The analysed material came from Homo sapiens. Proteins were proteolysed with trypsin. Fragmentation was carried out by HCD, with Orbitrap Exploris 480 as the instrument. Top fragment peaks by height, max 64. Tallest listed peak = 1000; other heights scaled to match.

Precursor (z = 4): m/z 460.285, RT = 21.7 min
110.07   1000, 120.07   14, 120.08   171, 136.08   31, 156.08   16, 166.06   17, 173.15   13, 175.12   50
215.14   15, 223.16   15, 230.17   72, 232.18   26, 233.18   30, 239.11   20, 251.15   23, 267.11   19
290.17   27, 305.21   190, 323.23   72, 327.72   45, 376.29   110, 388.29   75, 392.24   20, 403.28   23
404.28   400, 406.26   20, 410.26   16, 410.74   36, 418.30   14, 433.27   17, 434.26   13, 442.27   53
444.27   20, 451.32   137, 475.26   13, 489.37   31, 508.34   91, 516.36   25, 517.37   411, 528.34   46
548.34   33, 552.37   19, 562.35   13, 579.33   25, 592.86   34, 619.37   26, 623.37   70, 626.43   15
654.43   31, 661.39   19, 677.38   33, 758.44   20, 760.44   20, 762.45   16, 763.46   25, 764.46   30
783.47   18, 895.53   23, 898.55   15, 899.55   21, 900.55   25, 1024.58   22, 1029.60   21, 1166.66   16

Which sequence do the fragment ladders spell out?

The precursor, m/z 460.285 with charge state 4+, has neutral mass 1837.111 Da.

For the y series, read from the C-terminus and start from water plus a proton (19.018):
y1 451.32: +432.30 = K(+304.21)
y2 508.34: +57.02 = G
y3 623.37: +115.03 = D
Last y -> MH+ (whole peptide): 1214.75 = an unread stretch

b series, reading in from the N-terminus, initial value a proton (1.007):
b1 404.28: +403.27 = V with the terminal +304.21
b2 517.37: +113.09 = L/I
b3 654.43: +137.06 = H
b4 783.47: +129.04 = E

Between the cleavages of b 783.47 and y 623.37, by the precursor mass: 432.29 = K(+304.21)

The spectrum is assigned to (+304.21)-VIHEK(+304.21)DGK(+304.21), calculated mass 1837.124 Da. The mass differences alone cannot distinguish L from I.

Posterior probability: 0.99
Peak annotations: imm. H at 110.07 | b2 at 517.37 | b1 at 404.28 | cleaved tag at 305.21 | y1 at 451.32 | a1 at 376.29 | y2 at 508.34 | y3 at 623.37 | y4++ at 528.34 | b3++ at 327.72 | y5++ at 592.86 | int. EK(+304.21)D at 677.38 | int. K(+304.21)D at 548.34 | a2 at 489.37 | b3 at 654.43 | int. IH at 251.15 | b4++ at 392.24 | int. HE-CO at 239.11 | b6+++ at 444.27 | int. HE at 267.11 | y6++ at 661.39 | b4 at 783.47 | int. IH-CO at 223.16 | a3 at 626.43 | int. EK(+304.21) at 562.35